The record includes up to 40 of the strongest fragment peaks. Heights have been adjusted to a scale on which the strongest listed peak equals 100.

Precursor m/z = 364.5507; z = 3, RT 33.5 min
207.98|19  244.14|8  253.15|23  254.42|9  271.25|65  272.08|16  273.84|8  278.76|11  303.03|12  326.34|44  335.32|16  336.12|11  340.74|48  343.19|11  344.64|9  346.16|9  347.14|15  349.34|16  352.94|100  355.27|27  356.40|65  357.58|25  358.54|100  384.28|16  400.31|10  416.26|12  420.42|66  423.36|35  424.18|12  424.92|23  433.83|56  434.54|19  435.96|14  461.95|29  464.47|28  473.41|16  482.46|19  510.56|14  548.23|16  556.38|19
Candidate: DHGLLGVRPK
Match confidence: firm
Modifications: none
Formula: C48H82N16O13
Monoisotopic mass: 1090.6247 Da
Precursor error: +5.1 ppm
Share of listed intensity explained: 22%
Cleavages seen: 6 of 9
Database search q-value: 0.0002
Residues the ladder does not order: D1-H2, G3-L4, G6-V7
Ions assigned: 244.14 y2; 253.15 b2; 278.76 y5++; 335.32 y6++; 400.31 y3; 420.42 y8++; 423.36 b4; 424.18 b4 isotope; 424.92 b8++; 473.41 b9++; 556.38 y5

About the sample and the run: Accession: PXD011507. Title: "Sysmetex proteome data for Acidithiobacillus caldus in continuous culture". The sample originates from Acidithiobacillus caldus. Sample conditions: strain: DSM 8584; genome: GCF_000175575.2; setting: axenic continuous culture, 38 °C; medium: Mackintosh basal salt medium with 5 mM potassium tetrathionate, pH 2.0. The proteins were cleaved with trypsin. Spectra were recorded on LTQ Orbitrap Elite using CID fragmentation. Low-resolution MS/MS; allow 0.5 m/z on fragment masses.